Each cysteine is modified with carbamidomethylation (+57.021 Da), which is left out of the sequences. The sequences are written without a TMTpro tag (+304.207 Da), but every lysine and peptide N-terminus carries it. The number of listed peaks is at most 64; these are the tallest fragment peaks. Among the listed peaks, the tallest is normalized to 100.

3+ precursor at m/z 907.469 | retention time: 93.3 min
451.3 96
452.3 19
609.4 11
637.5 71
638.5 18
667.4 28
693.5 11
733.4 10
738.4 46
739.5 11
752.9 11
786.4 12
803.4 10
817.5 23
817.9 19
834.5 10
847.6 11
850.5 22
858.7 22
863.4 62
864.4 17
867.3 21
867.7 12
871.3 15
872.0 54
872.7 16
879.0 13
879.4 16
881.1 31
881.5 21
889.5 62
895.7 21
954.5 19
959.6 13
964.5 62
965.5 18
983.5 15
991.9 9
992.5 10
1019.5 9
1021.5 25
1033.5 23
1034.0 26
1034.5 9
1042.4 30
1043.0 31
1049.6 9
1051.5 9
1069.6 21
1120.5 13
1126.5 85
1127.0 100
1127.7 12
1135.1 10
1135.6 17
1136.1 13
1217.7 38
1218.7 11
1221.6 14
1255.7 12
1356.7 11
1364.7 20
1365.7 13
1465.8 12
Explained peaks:
451.3 → y1 +K
637.5 → y2 +W
738.4 → y3 +T
954.5 → y5 +SE
1069.6 → y6 +D
1255.7 → y7 +W
1356.7 → y8 +T
879.0 → y12++
1135.1 → y17++
667.4 → b3 +M[+15.9949]TN
863.4 → b5 +PV
964.5 → b6 +T
1021.5 → b7 +G
1217.7 → b9 +PV
609.4 → b9++
1364.7 → b10 +F
1465.8 → b11 +T
733.4 → b11++
992.5 → b15++
1043.0 → b16++ +T
817.5 → b12-H2O++
1126.5 → b17-H2O++
850.5 → y11++ or y4-NH3
638.5 → y2 isotope
739.5 → y3 isotope
864.4 → b5 isotope
965.5 → b6 isotope
1218.7 → b9 isotope
1365.7 → b10 isotope
Shortlist:
1) M[+15.9949]TNPVTGPVFTWDSETWK 99%
Mods: oxidation on M1 | Molecular formula: C112[13C]14H188N24[15N]4O36S | Theoretical neutral mass: 2719.3813 Da | Explained intensity: 54% | Observed mass: 2719.385 Da

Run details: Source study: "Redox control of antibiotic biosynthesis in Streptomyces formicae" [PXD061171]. Taxonomy: Streptomyces formicae. Recorded for this sample: material: whole-cell biomass; medium: SFM agar; time: 5 days growth. The protease used was trypsin. These are CID spectra acquired on Orbitrap Eclipse. Fragment tolerance: 0.5 m/z.